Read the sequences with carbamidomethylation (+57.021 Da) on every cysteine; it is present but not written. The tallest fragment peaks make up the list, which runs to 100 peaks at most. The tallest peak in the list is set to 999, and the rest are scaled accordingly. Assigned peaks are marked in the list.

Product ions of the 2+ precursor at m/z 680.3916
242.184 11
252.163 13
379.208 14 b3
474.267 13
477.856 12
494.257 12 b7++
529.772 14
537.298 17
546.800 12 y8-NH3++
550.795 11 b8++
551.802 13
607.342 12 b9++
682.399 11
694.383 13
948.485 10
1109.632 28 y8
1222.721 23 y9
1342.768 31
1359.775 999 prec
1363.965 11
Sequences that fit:
- HLQEK(+86.04)HQLLK (very weak, 35%)
- another sequence or form (moderate, 65%)
Neutral mass: 1358.769 Da

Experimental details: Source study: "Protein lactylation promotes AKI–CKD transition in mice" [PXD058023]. Taxonomy: Mus musculus. The sample: material: kidney. Cleavage enzyme: trypsin. Recorded on timsTOF Pro. Fragments with a clear isotope pattern were recalculated as singly charged ions.